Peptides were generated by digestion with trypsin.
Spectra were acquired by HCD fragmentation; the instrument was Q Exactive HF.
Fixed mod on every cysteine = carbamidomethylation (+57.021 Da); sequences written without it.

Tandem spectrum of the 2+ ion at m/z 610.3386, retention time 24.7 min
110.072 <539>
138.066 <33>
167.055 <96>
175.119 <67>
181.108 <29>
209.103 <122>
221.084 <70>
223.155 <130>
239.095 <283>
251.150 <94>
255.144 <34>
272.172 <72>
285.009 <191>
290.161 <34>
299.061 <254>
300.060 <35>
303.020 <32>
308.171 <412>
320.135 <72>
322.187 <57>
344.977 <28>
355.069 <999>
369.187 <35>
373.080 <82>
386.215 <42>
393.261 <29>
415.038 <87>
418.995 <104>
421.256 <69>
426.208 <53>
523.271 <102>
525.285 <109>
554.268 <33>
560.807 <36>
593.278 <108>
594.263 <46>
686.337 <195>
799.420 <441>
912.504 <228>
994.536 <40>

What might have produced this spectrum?
1. VAHILYHNPR - 99%

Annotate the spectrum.
110.07  imm(H)
175.12  y(1)+
181.11  int. AH-CO
209.10  int. AH
223.16  int. HI-CO
251.15  int. HI
255.14  y(2)-NH3+
272.17  y(2)+
290.16  b(3)-H2O+
308.17  b(3)+
322.19  int. AHI
369.19  y(3)-NH3+
386.22  y(3)+
393.26  a(4)+
421.26  b(4)+
523.27  y(4)+
525.29  y(8)++
560.81  y(9)++
686.34  y(5)+
799.42  y(6)+
912.50  y(7)+

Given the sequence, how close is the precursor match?
Since the calculated m/z is 610.3384, the error works out to +0.4 ppm.

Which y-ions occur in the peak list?
y1, y2, y3, y4, y5, y6, y7, y8 and y9.